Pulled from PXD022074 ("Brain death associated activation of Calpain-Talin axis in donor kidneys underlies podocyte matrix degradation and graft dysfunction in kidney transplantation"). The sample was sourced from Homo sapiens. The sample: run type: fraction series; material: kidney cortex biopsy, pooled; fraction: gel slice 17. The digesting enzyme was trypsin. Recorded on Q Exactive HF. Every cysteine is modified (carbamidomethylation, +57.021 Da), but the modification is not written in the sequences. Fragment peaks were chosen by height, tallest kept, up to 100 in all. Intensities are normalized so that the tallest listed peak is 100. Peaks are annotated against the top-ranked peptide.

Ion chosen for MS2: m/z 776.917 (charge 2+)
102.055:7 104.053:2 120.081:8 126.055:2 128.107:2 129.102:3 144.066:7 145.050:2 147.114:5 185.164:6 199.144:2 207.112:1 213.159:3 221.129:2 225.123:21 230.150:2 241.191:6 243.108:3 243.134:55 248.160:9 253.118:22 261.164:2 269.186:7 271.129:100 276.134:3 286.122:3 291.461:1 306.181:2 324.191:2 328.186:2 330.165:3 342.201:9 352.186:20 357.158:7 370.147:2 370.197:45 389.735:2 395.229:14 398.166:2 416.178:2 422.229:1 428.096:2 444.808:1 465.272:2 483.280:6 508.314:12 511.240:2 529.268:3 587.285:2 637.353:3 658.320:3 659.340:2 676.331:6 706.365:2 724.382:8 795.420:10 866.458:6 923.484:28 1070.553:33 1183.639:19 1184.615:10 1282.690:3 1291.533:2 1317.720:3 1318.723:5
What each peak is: y1 +K = 147.114, y2 +T = 248.160, y3 +F = 395.229, y4 +L = 508.314, y5 +E = 637.353, y6 +S = 724.382, y7 +A = 795.420, y8 +A = 866.458, y9 +G = 923.484, y10 +F = 1070.553, y11 +I = 1183.639, y12 +V = 1282.690, b2 +(ac)-EV = 271.129, b3 +V = 370.197, b4 +I = 483.280, y1-H2O = 129.102, y2-H2O = 230.150, y6-H2O = 706.365, b2-H2O = 253.118, b3-H2O = 352.186, b4-H2O = 465.272, a1 = 144.066, a2 = 243.134, a3 = 342.201, internal-VI-CO = 185.164, internal-VV = 199.144, internal-VI = 213.159, internal-FGA = 276.134, internal-SEL = 330.165, Imm-E = 102.055, Imm-F = 120.081
Candidates, best first:
- (ac)-EVVIFGAASELFTK (more likely than not)